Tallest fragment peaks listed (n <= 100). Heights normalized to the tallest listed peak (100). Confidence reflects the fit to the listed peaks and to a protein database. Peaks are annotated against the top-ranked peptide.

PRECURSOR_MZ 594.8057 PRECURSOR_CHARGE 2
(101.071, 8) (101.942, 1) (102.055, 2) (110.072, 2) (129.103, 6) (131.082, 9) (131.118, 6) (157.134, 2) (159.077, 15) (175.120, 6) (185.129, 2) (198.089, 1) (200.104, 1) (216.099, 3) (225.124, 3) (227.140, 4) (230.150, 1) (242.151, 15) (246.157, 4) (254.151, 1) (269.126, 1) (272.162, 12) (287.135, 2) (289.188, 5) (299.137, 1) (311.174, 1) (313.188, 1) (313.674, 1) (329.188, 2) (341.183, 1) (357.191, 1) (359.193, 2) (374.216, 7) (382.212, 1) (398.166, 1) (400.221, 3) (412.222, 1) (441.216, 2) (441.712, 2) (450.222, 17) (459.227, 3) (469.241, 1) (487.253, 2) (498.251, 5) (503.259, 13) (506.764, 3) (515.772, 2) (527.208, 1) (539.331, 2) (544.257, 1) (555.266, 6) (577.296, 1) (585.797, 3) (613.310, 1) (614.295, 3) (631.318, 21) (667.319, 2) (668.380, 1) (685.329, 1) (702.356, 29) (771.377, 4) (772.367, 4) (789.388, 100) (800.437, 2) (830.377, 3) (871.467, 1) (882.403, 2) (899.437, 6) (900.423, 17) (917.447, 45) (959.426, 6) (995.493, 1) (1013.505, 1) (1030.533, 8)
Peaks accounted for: 101.071 = Imm-Q; 102.055 = Imm-E; 131.082 = a2; 157.134 = int. AL-CO; 159.077 = b2; 175.120 = y1; 185.129 = int. AL; 198.089 = int. QS-H2O; 200.104 = int. AQ; 216.099 = int. QS; 242.151 = int. LQ; 246.157 = y2; 254.151 = b3-H2O; 269.126 = int. QSA-H2O; 272.162 = b3; 287.135 = int. QSA; 313.188 = int. ALQ; 357.191 = y3-NH3; 374.216 = y3; 382.212 = b4-H2O; 400.221 = b4; 450.222 = y8-H2O++; 459.227 = y8++; 469.241 = b5-H2O; 487.253 = b5; 503.259 = y4; 506.764 = y9-H2O++; 515.772 = y9++; 585.797 = p-H2O++; 613.310 = y5-H2O; 614.295 = y5-NH3; 631.318 = y5; 685.329 = y6-NH3; 702.356 = y6; 771.377 = y7-H2O; 772.367 = y7-NH3; 789.388 = y7; 899.437 = y8-H2O; 900.423 = y8-NH3; 917.447 = y8; 1013.505 = y9-NH3; 1030.533 = y9
Best candidate: SALQSAQEQAR [high]
Modified residues: none; Monoisotopic mass: 1187.5895 Da; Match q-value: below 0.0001; Species: Nitratidesulfovibrio vulgaris; Measured neutral mass: 1187.597 Da; Order not fixed by the main ion series: S1-A2

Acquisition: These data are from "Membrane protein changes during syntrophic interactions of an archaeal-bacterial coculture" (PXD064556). Species in the dataset: Nitratidesulfovibrio vulgaris str. Hildenborough and Methanococcus maripaludis S2. Experimental condition: material: whole cells; medium: CCMA medium, anaerobic, 37 °C; time: stationary phase. Peptides were generated by digestion with trypsin. Acquisition: HCD on Orbitrap Exploris 480.